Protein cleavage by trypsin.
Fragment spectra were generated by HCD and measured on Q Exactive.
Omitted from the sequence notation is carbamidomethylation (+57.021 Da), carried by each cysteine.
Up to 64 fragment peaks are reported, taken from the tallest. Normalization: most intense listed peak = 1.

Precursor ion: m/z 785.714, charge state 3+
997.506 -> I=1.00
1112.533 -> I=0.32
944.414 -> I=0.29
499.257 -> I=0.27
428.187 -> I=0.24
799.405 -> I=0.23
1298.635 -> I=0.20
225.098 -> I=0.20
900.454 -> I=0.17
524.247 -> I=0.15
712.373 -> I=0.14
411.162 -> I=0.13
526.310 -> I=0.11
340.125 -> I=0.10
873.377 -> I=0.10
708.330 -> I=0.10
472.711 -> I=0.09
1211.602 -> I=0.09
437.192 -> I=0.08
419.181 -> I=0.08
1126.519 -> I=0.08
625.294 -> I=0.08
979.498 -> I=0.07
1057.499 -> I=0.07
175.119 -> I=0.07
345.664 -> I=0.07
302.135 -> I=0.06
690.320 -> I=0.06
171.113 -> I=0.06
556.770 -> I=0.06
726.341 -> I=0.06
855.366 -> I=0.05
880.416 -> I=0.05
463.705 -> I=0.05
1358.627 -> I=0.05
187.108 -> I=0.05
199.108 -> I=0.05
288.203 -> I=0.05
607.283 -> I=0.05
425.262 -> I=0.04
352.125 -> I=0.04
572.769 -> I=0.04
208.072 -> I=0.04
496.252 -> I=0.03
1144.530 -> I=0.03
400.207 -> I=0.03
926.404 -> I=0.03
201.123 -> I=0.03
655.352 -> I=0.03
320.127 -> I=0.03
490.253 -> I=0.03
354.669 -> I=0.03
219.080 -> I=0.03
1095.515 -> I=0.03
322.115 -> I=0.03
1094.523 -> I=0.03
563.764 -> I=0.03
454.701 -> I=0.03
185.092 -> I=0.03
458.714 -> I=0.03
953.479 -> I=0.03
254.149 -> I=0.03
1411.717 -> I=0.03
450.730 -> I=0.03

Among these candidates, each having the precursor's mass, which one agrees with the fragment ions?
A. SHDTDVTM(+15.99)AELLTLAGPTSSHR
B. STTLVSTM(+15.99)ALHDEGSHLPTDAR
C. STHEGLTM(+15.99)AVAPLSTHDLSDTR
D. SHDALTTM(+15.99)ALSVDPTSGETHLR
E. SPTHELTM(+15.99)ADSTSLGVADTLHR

SHDALTTM(+15.99)ALSVDPTSGETHLR, candidate D. Per candidate, the matched b and y ions number 4 for A, 2 for B, 8 for C, 31 for D and 5 for E.

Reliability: 99%
What each peak is:
- 175.119: y1
- 288.203: y2
- 425.262: y3
- 526.310: y4
- 655.352: y5
- 712.373: y6
- 799.405: y7
- 400.207: y7 2+
- 900.454: y8
- 450.730: y8 2+
- 997.506: y9
- 499.257: y9 2+
- 1112.533: y10
- 556.770: y10 2+
- 1211.602: y11
- 1298.635: y12
- 1411.717: y13
- 225.098: b2
- 340.125: b3
- 411.162: b4
- 524.247: b5
- 625.294: b6
- 726.341: b7
- 873.377: b8
- 437.192: b8 2+
- 944.414: b9
- 472.711: b9 2+
- 1057.499: b10
- 1144.530: b11
- 572.769: b11 2+
- 1358.627: b13
- 979.498: y9-H2O
- 490.253: y9-H2O 2+
- 1094.523: y10-H2O
- 1095.515: y10-NH3
- 322.115: b3-H2O
- 607.283: b6-H2O
- 708.330: b7-H2O
- 354.669: b7-H2O 2+
- 855.366: b8-H2O
- 428.187: b8-H2O 2+
- 880.416: b9-CH4SO
- 926.404: b9-H2O
- 463.705: b9-H2O 2+
- 1126.519: b11-H2O
- 563.764: b11-H2O 2+
- 496.252: a5
- 171.113: int. PT-CO
- 187.108: int. SV
- 199.108: int. PT
- 201.123: int. LS
- 219.080: int. M(+15.99)A
- 302.135: int. SVD
- 320.127: int. TM(+15.99)A